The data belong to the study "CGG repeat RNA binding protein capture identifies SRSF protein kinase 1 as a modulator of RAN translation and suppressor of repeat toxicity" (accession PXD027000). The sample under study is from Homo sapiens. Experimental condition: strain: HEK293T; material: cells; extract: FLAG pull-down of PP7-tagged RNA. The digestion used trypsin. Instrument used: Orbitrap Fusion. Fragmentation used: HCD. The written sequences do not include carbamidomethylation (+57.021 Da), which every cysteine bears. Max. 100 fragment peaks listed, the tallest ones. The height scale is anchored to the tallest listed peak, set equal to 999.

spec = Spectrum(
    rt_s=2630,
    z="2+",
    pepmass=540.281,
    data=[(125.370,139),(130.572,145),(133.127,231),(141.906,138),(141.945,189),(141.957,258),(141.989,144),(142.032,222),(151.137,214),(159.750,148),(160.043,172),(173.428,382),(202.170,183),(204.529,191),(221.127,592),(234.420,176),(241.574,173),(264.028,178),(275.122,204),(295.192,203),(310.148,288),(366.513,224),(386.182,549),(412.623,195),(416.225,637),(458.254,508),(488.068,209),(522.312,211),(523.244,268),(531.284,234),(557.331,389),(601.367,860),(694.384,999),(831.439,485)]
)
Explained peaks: 151.14 [y1 +K(+4.03)], 295.19 [y3 +SG], 458.25 [y4 +Y], 557.33 [y5 +V], 694.38 [y6 +H], 831.44 [y7 +H], 416.23 [y7²⁺], 386.18 [b3 +TFH], 523.24 [b4 +H], 133.13 [y1-H2O], 221.13 [a2], 531.28 [p-H2O²⁺]
Proposed sequence: TFHHVYSGK(+4.03) 0.99
Modified residues: a SILAC label on K9 | Monoisotopic mass: 1078.5498 Da | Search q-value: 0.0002 | Source protein: Nucleolar RNA helicase 2 (DDX21, Q9NR30) | Protein positions: 216-224 | Taxon: Homo sapiens | Measured neutral mass: 1078.547 Da | Stretches of unproven order: T1-F2, S7-G8